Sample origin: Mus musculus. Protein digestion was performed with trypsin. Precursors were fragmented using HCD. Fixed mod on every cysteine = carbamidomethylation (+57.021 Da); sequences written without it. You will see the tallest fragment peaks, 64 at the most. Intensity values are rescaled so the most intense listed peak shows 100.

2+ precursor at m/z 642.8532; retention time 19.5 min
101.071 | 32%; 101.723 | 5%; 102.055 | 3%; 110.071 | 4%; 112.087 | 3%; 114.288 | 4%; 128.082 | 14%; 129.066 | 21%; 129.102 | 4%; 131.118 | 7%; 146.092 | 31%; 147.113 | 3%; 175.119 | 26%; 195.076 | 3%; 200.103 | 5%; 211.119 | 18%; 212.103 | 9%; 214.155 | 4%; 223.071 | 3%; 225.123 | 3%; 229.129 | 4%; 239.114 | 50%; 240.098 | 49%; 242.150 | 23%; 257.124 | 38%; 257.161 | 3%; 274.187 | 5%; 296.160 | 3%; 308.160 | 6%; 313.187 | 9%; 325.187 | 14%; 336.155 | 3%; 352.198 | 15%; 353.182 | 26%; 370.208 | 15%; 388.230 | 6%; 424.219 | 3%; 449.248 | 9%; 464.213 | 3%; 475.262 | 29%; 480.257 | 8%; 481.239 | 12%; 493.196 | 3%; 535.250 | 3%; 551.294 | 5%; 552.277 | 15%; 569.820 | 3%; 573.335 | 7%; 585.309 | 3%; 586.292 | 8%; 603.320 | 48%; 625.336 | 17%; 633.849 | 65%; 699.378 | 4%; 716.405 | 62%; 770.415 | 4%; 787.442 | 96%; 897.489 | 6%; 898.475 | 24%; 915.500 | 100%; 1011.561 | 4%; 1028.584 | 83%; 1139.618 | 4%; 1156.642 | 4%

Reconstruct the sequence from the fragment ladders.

With m/z 642.8532 and charge 2+, the precursor has a neutral mass of 1283.692 Da.

From the C-terminus, the y series, with water plus one proton (19.018) as its origin:
y1 175.119: +156.101 = R
y2 274.187: +99.068 = V
y3 388.230: +114.043 = N
y4 475.262: +87.032 = S
y5 603.320: +128.058 = Q
y6 716.405: +113.085 = L/I
y7 787.442: +71.037 = A
y8 915.500: +128.058 = Q
y9 1028.584: +113.084 = L/I
y10 1156.642: +128.058 = Q
How far from the last y ion to MH+? 128.06 = Q

b ladder as read from the N-terminus, with a proton (1.007) as the base:
b2 257.124: +256.117 = tentatively Q + Q
b3 370.208: +113.084 = L/I

The peptide matched here is QQIQALQSNVR; its mass is calculated as 1283.695 Da. The ladders do not distinguish L from I.

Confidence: 0.99
Annotated peaks: 175.119 y1; 274.187 y2; 388.230 y3; 475.262 y4; 603.320 y5; 716.405 y6; 787.442 y7; 915.500 y8; 1028.584 y9; 1156.642 y10; 257.124 b2; 370.208 b3; 257.161 y2-NH3; 585.309 y5-H2O; 586.292 y5-NH3; 699.378 y6-NH3; 770.415 y7-NH3; 898.475 y8-NH3; 449.248 y8-H2O++; 1011.561 y9-NH3; 1139.618 y10-NH3; 569.820 y10-H2O++; 239.114 b2-H2O; 240.098 b2-NH3; 352.198 b3-H2O; 353.182 b3-NH3; 480.257 b4-H2O; 481.239 b4-NH3; 551.294 b5-H2O; 552.277 b5-NH3; 101.071 a1; 229.129 a2; 633.849 p-H2O++; 200.103 QA internal; 214.155 QI-CO internal; 242.150 QI internal; 313.187 IQA internal; 112.087 R-NH3 immonium